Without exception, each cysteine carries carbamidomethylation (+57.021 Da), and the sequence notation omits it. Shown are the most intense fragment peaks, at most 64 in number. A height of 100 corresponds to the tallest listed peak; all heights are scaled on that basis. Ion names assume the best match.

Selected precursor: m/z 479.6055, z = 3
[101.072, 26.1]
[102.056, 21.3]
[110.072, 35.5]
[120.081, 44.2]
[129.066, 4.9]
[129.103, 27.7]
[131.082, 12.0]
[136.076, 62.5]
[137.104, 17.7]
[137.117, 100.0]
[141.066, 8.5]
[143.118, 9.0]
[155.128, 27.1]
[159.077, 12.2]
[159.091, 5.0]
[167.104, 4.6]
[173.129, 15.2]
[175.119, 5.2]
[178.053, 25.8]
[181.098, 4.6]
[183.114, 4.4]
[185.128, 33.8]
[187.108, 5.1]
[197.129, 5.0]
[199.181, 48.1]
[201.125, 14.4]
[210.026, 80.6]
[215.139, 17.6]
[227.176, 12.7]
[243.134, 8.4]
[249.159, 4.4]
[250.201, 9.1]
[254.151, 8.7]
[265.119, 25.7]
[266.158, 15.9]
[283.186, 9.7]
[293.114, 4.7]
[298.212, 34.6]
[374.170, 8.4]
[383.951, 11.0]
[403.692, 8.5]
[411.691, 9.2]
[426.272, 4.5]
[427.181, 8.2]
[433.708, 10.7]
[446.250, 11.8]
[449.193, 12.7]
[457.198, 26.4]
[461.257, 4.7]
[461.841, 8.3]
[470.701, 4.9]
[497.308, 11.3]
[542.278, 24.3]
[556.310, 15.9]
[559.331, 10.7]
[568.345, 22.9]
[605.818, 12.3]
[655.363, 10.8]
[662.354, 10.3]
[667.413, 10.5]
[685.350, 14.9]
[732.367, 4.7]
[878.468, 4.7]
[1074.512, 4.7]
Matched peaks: {"101.07": "Imm-Q", "102.06": "Imm-E", "136.08": "Imm-Y", "137.12": "y1-H2O", "155.13": "y1", "199.18": "a2", "227.18": "b2", "266.16": "y2-NH3", "283.19": "y2", "446.25": "y3", "559.33": "y4", "605.82": "y9^2", "662.35": "y10^2", "878.47": "b7", "1074.51": "y8"}
Best match: ILK[Label:13C(6)15N(2)]EEQELYQK[Label:13C(6)15N(2)]
Reliability: 0.90
Also possible: n/a
Modifications: a heavy SILAC label on K3 and a heavy SILAC label on K11
Calculated mass: 1435.7893 Da
Mass error: +3.7 ppm
Intensity explained: 34%
Measured neutral mass: 1435.795 Da

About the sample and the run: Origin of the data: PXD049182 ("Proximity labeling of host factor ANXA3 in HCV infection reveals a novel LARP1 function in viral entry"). Sample conditions: organism: Homo sapiens; hepatitis C virus; strain: Huh7.5; material: cell lysate streptavidin pull-down; extract: biotinylated proteins, streptavidin enrichment, in-gel trypsin digest. Peptides were produced with trypsin as the protease. The fragmentation method was HCD, and the measurements were made on Q Exactive.